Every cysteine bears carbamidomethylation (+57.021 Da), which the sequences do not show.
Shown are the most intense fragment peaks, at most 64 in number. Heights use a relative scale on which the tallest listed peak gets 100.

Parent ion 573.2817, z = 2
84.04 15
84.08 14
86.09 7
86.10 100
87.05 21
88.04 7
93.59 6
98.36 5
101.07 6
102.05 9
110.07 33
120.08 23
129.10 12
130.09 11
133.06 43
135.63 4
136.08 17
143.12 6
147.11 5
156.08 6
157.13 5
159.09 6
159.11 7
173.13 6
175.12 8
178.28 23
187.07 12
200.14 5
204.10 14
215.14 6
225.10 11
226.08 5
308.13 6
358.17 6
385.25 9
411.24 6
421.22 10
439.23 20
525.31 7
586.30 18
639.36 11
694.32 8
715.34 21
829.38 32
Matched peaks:
133.06: y(1) +N
204.10: y(2) +A
225.10: b(2) +HS
439.23: b(4) +TI
586.30: b(5) +F
715.34: b(6) +E
358.17: b(6)++
829.38: b(7) +N
187.07: y(2)-NH3
308.13: b(3)-H2O
421.22: b(4)-H2O
411.24: a(4)
215.14: int(TI)
84.04: immonium E-H2O
86.10: immonium L/I
87.05: immonium N
102.05: immonium E
110.07: immonium H
120.08: immonium F
Rank 1: HSTIFENLAN
Confidence in the match: confident
PTMs: none; Theoretical neutral mass: 1144.5513 Da; Backbone bonds with an ion: 7 of 9; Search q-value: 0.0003; Source protein: Serotransferrin (TF, P02787); Organism: Homo sapiens; Precursor neutral mass: 1144.549 Da; Cleavage: one end was not made by the enzyme; Order taken from the database: H1-S2, T3-I4

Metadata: Species: Homo sapiens. The sample: material: conditioned medium; strain: leader subpopulation. The proteins were cleaved with trypsin. Mass spectrometer: Thermo Orbitrap Fusion Lumos Tribrid. Fragmentation method: HCD.